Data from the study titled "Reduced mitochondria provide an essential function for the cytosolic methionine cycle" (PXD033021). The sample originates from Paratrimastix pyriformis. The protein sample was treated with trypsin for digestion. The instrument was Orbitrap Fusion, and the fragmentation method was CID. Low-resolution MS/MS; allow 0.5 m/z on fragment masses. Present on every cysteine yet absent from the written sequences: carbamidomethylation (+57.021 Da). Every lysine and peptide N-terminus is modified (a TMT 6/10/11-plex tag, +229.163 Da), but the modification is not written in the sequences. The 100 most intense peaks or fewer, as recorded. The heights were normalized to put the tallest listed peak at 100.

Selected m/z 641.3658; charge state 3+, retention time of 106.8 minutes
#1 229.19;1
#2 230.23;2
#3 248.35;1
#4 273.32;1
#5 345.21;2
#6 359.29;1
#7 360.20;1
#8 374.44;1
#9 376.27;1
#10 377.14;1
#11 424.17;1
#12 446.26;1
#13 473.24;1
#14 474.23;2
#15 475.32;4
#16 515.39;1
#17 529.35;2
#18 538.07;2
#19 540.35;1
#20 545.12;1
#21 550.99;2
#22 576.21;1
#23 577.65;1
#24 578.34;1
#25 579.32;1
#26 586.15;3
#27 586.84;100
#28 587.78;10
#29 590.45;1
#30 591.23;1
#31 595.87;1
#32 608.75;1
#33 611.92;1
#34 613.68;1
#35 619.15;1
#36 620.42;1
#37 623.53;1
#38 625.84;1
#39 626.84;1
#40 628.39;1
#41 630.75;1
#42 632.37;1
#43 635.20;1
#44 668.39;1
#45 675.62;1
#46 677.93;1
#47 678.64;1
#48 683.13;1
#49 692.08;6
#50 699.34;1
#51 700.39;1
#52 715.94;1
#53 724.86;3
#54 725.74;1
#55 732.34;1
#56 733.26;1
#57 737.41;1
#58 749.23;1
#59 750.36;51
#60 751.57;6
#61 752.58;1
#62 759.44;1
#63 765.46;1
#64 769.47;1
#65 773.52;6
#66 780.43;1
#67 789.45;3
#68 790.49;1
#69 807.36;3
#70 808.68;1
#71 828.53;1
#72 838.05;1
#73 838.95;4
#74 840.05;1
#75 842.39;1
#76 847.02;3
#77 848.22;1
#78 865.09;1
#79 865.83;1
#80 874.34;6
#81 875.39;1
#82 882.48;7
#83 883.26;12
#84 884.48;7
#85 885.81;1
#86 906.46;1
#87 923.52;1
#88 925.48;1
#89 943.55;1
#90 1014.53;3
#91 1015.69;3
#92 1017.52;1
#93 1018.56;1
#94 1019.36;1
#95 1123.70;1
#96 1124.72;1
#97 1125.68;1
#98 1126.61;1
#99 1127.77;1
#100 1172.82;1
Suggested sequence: DELIKDPLYMAR
P(correct): 0.99
Runners-up: none in contention
Modifications: only the fixed ones | Chemical formula: C81[13C]8H146N18[15N]2O24S | Monoisotopic mass: 1921.0749 Da | Precursor error: +0.4 ppm | Share of listed intensity explained: 63% | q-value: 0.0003 | From protein: CBM20 domain-containing protein (PAPYR_3249, A0ABQ8URA9) | Location: 254-265 | Organism: Paratrimastix pyriformis | Neutral mass: 1921.076 Da | Order not shown by the fragments: L3-K5, P7-L8
Explained peaks: 750.36 y6, 724.86 y10++, 789.45 y11++, 345.21 b1, 474.23 b2, 529.35 b5++, 586.84 b6++, 692.08 b8++, 773.52 b9++, 838.95 b10++, 874.34 b11++